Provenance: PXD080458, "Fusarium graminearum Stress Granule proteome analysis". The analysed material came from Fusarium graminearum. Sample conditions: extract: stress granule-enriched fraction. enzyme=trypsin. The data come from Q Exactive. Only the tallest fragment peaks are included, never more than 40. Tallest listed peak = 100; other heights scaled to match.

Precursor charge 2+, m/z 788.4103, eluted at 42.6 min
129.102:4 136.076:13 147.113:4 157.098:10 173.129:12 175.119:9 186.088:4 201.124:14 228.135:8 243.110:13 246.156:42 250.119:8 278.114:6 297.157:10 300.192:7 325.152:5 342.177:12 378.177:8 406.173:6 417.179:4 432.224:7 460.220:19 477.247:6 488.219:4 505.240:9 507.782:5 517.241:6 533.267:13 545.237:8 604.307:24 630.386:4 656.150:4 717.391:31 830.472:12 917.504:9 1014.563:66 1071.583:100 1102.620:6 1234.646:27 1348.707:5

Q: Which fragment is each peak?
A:
ion	m/z
y1+	175.119
y2+	246.156
y4+	432.224
y5+	533.267
y6+	604.307
y7+	717.391
y8+	830.472
y9+	917.504
y10+	1014.563
y10++	507.782
y11+	1071.583
y12+	1234.646
y13+	1348.707
b2+	157.098
b3+	228.135
b4+	342.177
b5+	505.240
b4-NH3+	325.152
b5-NH3+	488.219
b6-NH3+	545.237
a2+	129.102
a5+	477.247
internal SL-CO	173.129
internal AN	186.088
internal SL	201.124
internal GAN	243.110
internal NY-CO	250.119
internal NY	278.114
internal GANY	406.173
imm Y	136.076

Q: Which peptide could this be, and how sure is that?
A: VGANYGPSLLATADAR
Probability correct: 0.99

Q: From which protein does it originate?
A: Branched-chain-amino-acid aminotransferase (FG04570.1, I1RKZ7, Gibberella zeae), residues 235 to 250.